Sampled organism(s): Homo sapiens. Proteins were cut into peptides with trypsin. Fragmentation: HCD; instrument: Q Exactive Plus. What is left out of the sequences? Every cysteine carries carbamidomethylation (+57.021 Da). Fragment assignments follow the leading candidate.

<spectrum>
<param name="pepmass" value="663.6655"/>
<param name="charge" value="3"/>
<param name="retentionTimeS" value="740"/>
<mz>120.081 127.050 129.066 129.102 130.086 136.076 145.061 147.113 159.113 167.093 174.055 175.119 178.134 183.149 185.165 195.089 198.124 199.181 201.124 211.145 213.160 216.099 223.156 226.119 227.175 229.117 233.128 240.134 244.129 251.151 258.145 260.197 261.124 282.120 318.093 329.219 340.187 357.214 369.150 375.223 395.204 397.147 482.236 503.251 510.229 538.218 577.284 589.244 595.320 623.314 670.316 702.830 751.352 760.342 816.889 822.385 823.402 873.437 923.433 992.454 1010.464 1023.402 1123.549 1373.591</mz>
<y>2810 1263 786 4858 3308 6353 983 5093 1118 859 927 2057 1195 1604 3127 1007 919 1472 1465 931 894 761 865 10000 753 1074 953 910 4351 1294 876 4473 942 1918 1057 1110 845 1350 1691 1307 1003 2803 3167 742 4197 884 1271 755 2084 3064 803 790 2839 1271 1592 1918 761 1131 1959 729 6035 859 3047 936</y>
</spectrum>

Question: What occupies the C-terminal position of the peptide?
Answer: K = lysine.

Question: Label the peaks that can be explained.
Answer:
147.113 y1
260.197 y2
375.223 y3
577.284 y5
751.352 y7
822.385 y8
923.433 y9
1010.464 y10
1123.549 y11
702.830 y14++
760.342 y15++
816.889 y16++
873.437 y17++
145.061 b2
244.129 b3
357.214 b4
129.102 y1-H2O
130.086 y1-NH3
992.454 y10-H2O
127.050 b2-H2O
226.119 b3-H2O
329.219 a4
167.093 GH-CO internal
185.165 VI-CO internal
195.089 GH internal
199.181 IL-CO internal
201.124 LS internal
213.160 VI internal
223.156 HL-CO internal
227.175 IL internal
229.117 LD internal
251.151 HL internal
282.120 SGH internal
318.093 SDD internal
395.204 SGHL internal
397.147 DSGH internal

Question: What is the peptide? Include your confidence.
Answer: GSVILDSGHLSTASSSDDLK (prob. 99%)